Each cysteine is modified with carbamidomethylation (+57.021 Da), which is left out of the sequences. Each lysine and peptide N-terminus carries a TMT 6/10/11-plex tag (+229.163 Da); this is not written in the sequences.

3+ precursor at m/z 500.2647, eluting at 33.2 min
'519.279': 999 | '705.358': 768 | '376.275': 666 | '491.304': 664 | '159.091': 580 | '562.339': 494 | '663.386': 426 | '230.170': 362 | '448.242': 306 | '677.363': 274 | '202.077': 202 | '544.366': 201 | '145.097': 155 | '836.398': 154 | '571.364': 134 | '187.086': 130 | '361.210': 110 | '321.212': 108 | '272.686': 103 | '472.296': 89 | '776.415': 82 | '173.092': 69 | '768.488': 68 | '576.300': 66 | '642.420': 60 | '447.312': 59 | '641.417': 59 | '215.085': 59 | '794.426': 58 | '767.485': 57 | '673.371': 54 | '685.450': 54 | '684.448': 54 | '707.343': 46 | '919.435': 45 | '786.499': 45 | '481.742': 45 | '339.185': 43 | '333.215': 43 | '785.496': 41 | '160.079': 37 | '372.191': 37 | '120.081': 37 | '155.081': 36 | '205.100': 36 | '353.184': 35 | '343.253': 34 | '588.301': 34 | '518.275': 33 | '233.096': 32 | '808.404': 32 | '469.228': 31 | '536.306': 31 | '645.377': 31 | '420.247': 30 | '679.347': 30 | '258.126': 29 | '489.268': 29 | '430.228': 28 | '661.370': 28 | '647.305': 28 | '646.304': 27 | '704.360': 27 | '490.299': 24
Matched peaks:
m/z 376.275: y1
m/z 491.304: y2
m/z 562.339: y3
m/z 663.386: y4
m/z 794.426: y5
m/z 361.210: b1
m/z 448.242: b2
m/z 519.279: b3
m/z 705.358: b4
m/z 836.398: b5
m/z 645.377: y4-H2O
m/z 776.415: y5-H2O
m/z 430.228: b2-H2O
m/z 919.435: b6-H2O
m/z 333.215: a1
m/z 420.247: a2
m/z 677.363: a4
m/z 808.404: a5
m/z 145.097: TA-CO internal
m/z 155.081: TA-H2O internal
m/z 173.092: TA internal
m/z 205.100: MT-CO internal
m/z 215.085: MT-H2O internal
m/z 233.096: MT internal
m/z 159.091: imm. W
m/z 230.170: cleaved tag
Assignment: MSAWMTADK
Match confidence: confident
Molecular formula: C60[13C]8H109N13[15N]2O18S2 | Mass error: -0.2 ppm | Backbone bonds with an ion: 8 of 8 | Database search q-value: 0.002 | Neutral mass: 1497.772 Da | Residues the ladder does not order: none

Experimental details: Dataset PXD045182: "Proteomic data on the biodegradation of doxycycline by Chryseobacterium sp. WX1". The biological material was derived from Chryseobacterium sp. P567. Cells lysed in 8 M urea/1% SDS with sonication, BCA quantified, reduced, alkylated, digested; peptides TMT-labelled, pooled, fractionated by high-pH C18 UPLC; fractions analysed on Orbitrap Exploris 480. Recorded for this sample: strain: WX1; material: cells; time: 24 h; medium: doxycycline degradation medium. The peptides result from digestion with trypsin. MS2 spectra: HCD, acquired on Orbitrap Exploris 480.